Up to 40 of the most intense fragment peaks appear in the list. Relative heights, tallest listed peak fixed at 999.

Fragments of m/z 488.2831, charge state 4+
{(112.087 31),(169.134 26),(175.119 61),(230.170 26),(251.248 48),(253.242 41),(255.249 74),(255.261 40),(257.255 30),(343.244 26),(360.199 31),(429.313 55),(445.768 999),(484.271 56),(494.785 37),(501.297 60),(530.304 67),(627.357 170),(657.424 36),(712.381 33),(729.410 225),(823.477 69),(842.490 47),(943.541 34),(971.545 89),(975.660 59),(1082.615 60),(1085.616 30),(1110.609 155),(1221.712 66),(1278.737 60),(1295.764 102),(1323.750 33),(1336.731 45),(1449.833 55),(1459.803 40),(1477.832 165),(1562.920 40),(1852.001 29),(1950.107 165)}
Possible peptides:
- (tmt)-RDLDIERPVPGINAR, 99%
Calculated monoisotopic mass: 1949.1009 Da
Bond coverage: 11 of 14
Order not fixed by the main ion series: R1-D2, P8-V9, N13-A14
Assigned peaks:
b(4) 729.410
y(6) 627.357
b(11) 1477.832
precursor 1950.107
b(7)-NH3 1110.609
a(9) 1295.764
b(6) 971.545
y(8) 823.477
y(5) 530.304
y(11) 1221.712
y(1) 175.119
b(2) 501.297
b(2)-NH3 484.271
a(11) 1449.833
b(5) 842.490
y(12) 1336.731
a(6) 943.541
b(4)-NH3 712.381
b(9) 1323.750
Imm-R-NH3 112.087
y(3) 360.199
whole tag 230.170

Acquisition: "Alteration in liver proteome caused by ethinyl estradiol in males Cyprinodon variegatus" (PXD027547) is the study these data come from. Species of origin: Cyprinodon variegatus. Recorded for this sample: run type: fraction series; material: liver; sex: male; TMT mix: 5 ethinyl estradiol 100 ng/L pools and 5 solvent control (DMSO) pools; time: 7 days exposure. Digestion protease: trypsin. Spectra were acquired on LTQ Orbitrap Elite.